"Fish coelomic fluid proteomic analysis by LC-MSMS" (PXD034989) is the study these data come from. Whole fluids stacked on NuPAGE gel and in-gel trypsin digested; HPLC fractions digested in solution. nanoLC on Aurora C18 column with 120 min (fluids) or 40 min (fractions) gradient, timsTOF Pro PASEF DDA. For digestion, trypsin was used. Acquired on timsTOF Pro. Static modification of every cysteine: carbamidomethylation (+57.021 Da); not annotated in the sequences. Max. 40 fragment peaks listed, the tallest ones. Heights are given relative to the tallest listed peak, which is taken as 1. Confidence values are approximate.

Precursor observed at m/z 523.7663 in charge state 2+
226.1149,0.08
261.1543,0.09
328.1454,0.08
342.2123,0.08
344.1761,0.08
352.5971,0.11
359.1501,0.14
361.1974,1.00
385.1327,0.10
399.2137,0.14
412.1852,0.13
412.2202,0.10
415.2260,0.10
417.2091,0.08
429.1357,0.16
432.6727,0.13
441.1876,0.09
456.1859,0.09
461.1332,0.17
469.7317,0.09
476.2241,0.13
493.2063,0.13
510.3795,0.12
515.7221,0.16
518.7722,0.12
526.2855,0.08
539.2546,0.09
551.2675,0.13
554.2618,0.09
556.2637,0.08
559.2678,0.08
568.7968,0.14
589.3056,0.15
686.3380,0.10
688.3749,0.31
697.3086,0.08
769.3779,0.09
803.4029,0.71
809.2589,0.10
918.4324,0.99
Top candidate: KDDVIDWR, probability 0.99
Modified residues: none | Formula: C46H71N13O15 | Theoretical neutral mass: 1045.5193 Da | Share of listed intensity explained: 54% | Cleavages seen: 6 of 7 | Residues the ladder does not order: W7-R8
Interpreted peaks: b2-H2O at 226.1149 | y2-NH3 at 344.1761 | b3 at 359.1501 | y2 at 361.1974 | y3 at 476.2241 | y4 at 589.3056 | b6 at 686.3380 | y5 at 688.3749 | y6 at 803.4029 | y7 at 918.4324